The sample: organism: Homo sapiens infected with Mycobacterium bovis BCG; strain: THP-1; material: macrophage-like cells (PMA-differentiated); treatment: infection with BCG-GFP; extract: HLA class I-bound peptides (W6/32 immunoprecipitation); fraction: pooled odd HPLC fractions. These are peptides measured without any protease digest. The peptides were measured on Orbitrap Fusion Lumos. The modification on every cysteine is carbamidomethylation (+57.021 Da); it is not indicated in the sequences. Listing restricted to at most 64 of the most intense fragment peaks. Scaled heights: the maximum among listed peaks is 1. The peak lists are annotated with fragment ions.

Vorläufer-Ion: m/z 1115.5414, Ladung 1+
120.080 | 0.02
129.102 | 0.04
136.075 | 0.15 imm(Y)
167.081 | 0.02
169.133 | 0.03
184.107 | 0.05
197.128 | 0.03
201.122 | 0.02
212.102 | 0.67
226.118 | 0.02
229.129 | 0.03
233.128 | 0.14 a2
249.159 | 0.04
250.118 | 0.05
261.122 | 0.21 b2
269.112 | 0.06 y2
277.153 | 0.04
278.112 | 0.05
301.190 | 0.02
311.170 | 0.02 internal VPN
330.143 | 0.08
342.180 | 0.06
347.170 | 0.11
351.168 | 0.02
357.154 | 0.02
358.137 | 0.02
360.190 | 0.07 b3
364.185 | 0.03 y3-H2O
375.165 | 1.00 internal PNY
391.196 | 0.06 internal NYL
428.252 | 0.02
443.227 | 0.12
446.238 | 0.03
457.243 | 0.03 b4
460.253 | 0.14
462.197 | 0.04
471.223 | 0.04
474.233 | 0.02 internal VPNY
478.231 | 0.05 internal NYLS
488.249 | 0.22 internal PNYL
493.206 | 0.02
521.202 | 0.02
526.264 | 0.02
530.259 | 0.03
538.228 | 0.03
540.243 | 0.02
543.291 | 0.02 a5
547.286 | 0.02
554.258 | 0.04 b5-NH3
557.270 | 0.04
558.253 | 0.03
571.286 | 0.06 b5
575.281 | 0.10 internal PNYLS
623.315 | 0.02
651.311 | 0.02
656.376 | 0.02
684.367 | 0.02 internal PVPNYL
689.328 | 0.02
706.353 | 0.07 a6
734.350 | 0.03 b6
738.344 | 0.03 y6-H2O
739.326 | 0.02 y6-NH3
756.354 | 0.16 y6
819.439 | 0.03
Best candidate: YPVPNYLSY (confidence 99%)
PTMs: none | Chemical formula: C55H74N10O15 | Error: +0.5 ppm | Explained intensity: 55% | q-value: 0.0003 | Observed mass: 1114.534 Da